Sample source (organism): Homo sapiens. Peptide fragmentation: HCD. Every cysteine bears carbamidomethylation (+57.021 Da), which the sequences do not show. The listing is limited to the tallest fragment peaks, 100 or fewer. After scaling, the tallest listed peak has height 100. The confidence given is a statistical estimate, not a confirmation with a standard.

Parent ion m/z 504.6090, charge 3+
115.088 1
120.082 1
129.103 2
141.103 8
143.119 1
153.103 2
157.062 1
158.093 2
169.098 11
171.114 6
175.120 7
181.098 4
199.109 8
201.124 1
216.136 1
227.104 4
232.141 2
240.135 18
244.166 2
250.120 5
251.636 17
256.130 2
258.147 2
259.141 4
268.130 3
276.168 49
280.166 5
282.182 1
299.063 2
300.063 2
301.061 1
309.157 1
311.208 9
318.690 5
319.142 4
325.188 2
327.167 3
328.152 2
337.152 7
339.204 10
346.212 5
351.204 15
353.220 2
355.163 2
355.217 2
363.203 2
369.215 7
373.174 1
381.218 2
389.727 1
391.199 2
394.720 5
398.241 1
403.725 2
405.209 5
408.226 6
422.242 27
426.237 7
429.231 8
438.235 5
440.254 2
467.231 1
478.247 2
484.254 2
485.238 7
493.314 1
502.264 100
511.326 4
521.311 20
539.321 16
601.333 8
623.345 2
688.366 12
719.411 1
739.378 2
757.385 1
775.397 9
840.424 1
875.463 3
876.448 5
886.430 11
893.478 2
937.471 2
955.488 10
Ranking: {"PAAVSLPTSSVPETR": "near certain"}
Formula: C65H110N18O23 | Calculated monoisotopic mass: 1510.7991 Da | Precursor mass error: +4.0 ppm | Bond coverage: 13 of 14 | Precursor neutral mass: 1510.805 Da
Matched peaks: a2 (141.103); AV-CO internal (143.119); y1-NH3 (158.093); b2 (169.098); AV internal (171.114); y1 (175.120); PT-H2O internal (181.098); PT internal (199.109); SL internal (201.124); PE internal (227.104); b3 (240.135); y4²⁺ (251.636); AVS internal (258.147); y2-NH3 (259.141); y2 (276.168); a4 (311.208); PET internal (328.152); b4 (339.204); PTSS internal (373.174); a5 (398.241); y3 (405.209); b5-H2O (408.226); b5 (426.237); y9-H2O²⁺ (478.247); y4-H2O (484.254); y4-NH3 (485.238); y4 (502.264); a6 (511.326); b6-H2O (521.311); b6 (539.321); y5 (601.333); y6 (688.366); b8-H2O (719.411); y7-H2O (757.385); y7 (775.397); y8 (876.448); b10-H2O (893.478); y9-H2O (955.488)